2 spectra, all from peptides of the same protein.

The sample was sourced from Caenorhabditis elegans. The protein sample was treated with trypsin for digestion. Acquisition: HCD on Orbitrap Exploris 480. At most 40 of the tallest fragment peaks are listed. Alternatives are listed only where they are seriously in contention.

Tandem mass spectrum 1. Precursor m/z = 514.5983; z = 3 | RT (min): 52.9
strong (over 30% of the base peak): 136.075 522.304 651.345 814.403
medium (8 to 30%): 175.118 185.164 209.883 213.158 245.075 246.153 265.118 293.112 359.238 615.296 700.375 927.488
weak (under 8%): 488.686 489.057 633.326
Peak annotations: 175.12 [y1 +R]; 246.15 [y2 +A]; 359.24 [y3 +I]; 522.30 [y4 +Y]; 651.35 [y5 +E]; 814.40 [y6 +Y]; 927.49 [y7 +L]; 213.16 [b2 +VL]; 615.30 [b6]; 633.33 [y5-H2O]; 185.16 [a2]; 245.08 [DE internal]; 265.12 [YE-CO internal]; 293.11 [YE internal]; 136.08 [imm. Y]
Sequence: VLGTDELYEYIAR
Estimated confidence: confident, 99%
Next best: nothing close

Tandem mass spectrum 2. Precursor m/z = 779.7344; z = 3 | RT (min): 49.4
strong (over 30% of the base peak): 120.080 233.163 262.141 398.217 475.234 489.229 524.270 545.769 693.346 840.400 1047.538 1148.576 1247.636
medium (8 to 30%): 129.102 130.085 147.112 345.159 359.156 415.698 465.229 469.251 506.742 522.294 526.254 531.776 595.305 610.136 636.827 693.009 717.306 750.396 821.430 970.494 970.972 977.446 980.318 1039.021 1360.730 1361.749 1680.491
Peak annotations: 147.11 [y1 +K]; 262.14 [y2 +D]; 522.29 [y4 +FL]; 750.40 [y6 +LD]; 821.43 [y7 +A]; 1047.54 [y9 +PE]; 524.27 [y9^2]; 1148.58 [y10 +T]; 1247.64 [y11 +V]; 1360.73 [y12 +L]; 970.49 [y17^2]; 1039.02 [y18^2 +H]; 693.01 [y18^3]; 398.22 [b3 +FIH]; 469.25 [b4 +A]; 840.40 [b7 +ENQ]; 977.45 [b8 +H]; 489.23 [b8^2]; 545.77 [b9^2 +L]; 595.31 [b10^2 +V]; 129.10 [y1-H2O]; 130.09 [y1-NH3]; 636.83 [b11-H2O^2]; 233.16 [a2]; 120.08 [imm. F]; 693.35 [y18^3 13C]
Sequence: FIHAENQHLVTPEALDFLDK
Estimated confidence: confident, 99%
Next best: nothing close

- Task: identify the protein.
  Casein kinase II subunit alpha (kin-3, P18334).

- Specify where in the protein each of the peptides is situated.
  VLGTDELYEYIAR (247-259), FIHAENQHLVTPEALDFLDK (283-302).

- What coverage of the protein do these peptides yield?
  Together they cover 33 out of 360 residues (9%).